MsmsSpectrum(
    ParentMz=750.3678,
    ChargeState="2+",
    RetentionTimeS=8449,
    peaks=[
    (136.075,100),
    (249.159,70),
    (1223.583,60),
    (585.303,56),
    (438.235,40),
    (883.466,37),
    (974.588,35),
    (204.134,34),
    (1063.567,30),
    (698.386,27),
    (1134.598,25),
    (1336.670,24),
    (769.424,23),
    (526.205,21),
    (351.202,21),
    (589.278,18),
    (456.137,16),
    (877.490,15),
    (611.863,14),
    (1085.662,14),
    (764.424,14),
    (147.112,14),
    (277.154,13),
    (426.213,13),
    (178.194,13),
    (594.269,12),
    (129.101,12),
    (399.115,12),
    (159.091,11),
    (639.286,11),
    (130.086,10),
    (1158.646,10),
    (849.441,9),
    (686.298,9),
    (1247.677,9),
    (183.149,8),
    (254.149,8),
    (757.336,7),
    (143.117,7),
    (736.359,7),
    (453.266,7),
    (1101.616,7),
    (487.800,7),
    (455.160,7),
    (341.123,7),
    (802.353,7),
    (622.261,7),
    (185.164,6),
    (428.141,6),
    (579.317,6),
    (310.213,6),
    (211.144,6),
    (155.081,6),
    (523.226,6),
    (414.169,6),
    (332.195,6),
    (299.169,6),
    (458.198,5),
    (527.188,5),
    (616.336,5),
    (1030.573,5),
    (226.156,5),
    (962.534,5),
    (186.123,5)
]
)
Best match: YLD[-18.0106]GWNAIFSFGK
Confidence: 85%
Chemical formula: C74H98N16O18
Error: -2.3 ppm
Source protein: Sterol 26-hydroxylase, mitochondrial (CYP27A1, Q02318)
Taxon: Homo sapiens
Labelled peaks: 129.10 is y_1-H2O, 130.09 is y_1-NH3, 136.08 is Imm-Y, 147.11 is y_1, 159.09 is Imm-W, 186.12 is y_2-H2O, 204.13 is y_2, 249.16 is a_2, 277.15 is b_2, 299.17 is int(NAI), 332.20 is int(AIF), 341.12 is int(D[-18.0106]GW), 351.20 is y_3, 438.24 is y_4, 585.30 is y_5, 698.39 is y_6, 769.42 is y_7, 802.35 is b_7, 883.47 is y_8, 1223.58 is y_11, 1336.67 is y_12

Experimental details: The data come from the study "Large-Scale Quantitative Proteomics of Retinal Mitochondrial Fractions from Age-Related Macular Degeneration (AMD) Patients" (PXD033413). The sample under study is from Homo sapiens. Sample details: material: retinal pigment epithelium, organelle-enriched fraction; clinical group: no AMD (Minnesota Grading System stage 1). Protease used: trypsin. MS used: Orbitrap Fusion Lumos.